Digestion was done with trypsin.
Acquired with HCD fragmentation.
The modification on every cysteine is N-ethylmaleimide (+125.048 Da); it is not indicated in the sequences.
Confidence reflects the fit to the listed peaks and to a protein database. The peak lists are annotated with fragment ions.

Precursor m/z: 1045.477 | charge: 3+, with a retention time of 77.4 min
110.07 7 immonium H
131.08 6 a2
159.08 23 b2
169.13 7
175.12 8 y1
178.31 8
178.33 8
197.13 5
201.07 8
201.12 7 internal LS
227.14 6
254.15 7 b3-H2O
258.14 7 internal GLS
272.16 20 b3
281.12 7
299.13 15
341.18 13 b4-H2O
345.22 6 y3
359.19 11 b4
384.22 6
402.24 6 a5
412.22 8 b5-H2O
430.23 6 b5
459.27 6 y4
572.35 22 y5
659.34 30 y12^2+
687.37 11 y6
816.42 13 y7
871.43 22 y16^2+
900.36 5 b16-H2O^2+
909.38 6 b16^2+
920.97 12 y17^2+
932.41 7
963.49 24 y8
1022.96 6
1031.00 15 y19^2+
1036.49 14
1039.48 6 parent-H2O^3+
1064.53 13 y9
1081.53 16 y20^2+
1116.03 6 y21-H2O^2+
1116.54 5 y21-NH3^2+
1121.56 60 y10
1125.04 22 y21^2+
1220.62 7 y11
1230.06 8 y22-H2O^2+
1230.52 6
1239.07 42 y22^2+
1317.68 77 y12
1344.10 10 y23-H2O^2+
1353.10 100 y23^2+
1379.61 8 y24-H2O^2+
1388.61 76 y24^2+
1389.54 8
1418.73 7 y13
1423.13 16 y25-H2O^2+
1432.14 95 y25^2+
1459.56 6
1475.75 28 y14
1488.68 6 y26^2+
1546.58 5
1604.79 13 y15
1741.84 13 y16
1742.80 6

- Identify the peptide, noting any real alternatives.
  TGLSACCSTGYVHEGTPVGTFEDINGIR
Posterior probability: 99%

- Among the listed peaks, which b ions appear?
  b2, b3, b4, b5 and b16.

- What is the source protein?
  Alpha/Beta hydrolase fold (FGENESH: predicted gene_15.184, A0A0K3CQQ8, Rhodotorula toruloides), residues 2 to 29.

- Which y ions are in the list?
  y1, y3, y4, y5, y6, y7, y8, y9, y10, y11, y12, y13, y14, y15, y16, y17, y19, y20, y21, y22, y23, y24, y25 and y26.